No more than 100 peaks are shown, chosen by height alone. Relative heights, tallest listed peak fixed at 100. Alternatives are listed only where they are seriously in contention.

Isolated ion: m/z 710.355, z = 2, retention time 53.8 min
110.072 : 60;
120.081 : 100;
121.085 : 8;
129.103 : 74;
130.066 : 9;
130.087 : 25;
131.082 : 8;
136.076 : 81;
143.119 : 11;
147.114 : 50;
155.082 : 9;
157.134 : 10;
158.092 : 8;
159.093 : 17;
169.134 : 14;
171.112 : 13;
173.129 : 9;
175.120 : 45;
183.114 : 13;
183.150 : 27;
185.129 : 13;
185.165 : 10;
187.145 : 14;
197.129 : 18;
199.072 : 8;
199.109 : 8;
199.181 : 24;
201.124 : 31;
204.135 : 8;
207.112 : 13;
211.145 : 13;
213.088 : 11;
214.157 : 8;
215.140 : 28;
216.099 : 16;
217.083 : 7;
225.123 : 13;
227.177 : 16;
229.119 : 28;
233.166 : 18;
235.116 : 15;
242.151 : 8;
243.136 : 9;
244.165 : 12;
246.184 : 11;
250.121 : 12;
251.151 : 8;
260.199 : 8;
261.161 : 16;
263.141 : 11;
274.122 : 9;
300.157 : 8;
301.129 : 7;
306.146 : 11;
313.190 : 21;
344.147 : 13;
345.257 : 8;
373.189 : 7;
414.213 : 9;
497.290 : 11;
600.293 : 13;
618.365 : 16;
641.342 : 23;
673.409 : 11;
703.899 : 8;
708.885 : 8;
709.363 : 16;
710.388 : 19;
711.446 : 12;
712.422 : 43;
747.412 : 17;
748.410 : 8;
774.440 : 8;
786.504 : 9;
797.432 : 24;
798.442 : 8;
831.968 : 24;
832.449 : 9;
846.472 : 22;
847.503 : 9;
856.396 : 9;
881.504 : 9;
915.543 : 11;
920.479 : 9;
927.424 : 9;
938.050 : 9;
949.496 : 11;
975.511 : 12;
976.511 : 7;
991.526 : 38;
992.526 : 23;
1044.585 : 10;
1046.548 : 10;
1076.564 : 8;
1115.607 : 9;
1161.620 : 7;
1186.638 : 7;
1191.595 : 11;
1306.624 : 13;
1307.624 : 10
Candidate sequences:
#1 IDDTEVESWVVK: 0.99
Elemental formula: C63H98N14O23 | Monoisotopic mass: 1418.6929 Da | Explained intensity: 23%
Annotation:
129.103,y1-H2O
130.087,y1-NH3
147.114,y1
159.093,Imm-W
201.124,a2
229.119,b2
246.184,y2
344.147,b3
345.257,y3
618.365,y5
747.412,y6
748.410,y6 13C
846.472,y7
975.511,y8
976.511,y8 13C
1076.564,y9
1191.595,y10
1306.624,y11
1307.624,y11 13C

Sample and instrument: The protease here was trypsin. Fragmentation technique: HCD.